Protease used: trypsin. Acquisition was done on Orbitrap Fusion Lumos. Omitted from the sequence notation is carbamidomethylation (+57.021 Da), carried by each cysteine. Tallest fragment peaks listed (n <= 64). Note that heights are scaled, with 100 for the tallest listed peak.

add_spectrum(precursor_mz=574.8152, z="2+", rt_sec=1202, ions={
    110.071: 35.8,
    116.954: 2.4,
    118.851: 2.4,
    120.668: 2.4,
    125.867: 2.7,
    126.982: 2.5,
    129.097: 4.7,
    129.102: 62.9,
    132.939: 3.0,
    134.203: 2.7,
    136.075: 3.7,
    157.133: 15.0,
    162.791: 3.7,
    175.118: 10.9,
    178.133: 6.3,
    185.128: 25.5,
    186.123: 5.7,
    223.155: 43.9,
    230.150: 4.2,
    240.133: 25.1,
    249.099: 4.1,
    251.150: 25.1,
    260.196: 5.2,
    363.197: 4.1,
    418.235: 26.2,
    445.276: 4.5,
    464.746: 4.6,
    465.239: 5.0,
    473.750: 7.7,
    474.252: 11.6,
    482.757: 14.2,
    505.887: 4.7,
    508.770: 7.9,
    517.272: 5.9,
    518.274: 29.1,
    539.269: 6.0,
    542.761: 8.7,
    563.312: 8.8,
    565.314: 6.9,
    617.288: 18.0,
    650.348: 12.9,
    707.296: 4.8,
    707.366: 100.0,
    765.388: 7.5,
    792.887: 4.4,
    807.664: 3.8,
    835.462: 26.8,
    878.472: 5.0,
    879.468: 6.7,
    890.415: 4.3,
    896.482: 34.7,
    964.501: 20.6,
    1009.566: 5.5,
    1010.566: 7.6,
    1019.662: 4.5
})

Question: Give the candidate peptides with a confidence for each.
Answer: LAEKGSSISTR (prob. 99%)

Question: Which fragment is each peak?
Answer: y(1) = 175.118; y(3) = 363.197; y(5) = 563.312; y(6) = 650.348; y(7) = 707.366; y(8) = 835.462; y(8)++ = 418.235; y(9) = 964.501; y(9)++ = 482.757; y(10)++ = 518.274; b(2) = 185.128; y(9)-H2O++ = 473.750; a(2) = 157.133; internal KG = 186.123